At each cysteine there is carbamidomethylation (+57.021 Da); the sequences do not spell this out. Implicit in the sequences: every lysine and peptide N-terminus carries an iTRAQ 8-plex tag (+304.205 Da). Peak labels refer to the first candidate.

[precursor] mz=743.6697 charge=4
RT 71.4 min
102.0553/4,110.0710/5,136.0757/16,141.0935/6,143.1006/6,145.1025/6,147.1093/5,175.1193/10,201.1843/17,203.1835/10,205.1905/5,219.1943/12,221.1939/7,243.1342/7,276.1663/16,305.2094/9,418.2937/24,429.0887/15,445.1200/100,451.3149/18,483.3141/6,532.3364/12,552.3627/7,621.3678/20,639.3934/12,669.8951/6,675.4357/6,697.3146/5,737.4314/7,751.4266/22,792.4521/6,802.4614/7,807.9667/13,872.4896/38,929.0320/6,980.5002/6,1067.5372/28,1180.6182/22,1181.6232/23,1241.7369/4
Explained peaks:
451.3149 → y1 +K
552.3627 → y2 +T
639.3934 → y3 +S
802.4614 → y4 +Y
418.2937 → b1 +L
483.3141 → b3^2 +KD
1241.7369 → b5 +FE
621.3678 → b5^2
669.8951 → b6^2 +P
751.4266 → b7^2 +Y
807.9667 → b8^2 +L
872.4896 → b9^2 +E
929.0320 → b10^2 +I
102.0553 → immonium E
136.0757 → immonium Y
305.2094 → cleaved tag
Proposed peptide: LKDFEPYLEILEAYSTK, 99%
Mods: only the fixed ones
Chemical formula: C118[13C]21H219N28[15N]3O39
Calculated mass: 2970.6722 Da
Intensity explained: 39%
Cleavages seen: 12 of 16
Protein match: Sphingosine-1-phosphate lyase 1 (Sgpl1, Q8CHN6)
Location: 9-25
Stretches of unproven order: K2-D3, F4-E5, L11-A13
Looks chimeric with: ISGLIYEETR, 2+, precursor 742.92. Ions: y1 175.1193, y2 276.1663, b4 675.4357, y5 697.3146, y8 980.5002, y9 1067.5372

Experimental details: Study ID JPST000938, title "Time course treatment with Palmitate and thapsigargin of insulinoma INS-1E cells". Sample origin: Rattus rattus. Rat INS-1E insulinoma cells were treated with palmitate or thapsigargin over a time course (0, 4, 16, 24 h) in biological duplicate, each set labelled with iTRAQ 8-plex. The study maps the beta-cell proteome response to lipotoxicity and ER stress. The peptides come from proteins digested with trypsin. Run on LTQ Orbitrap Velos, fragmented with HCD.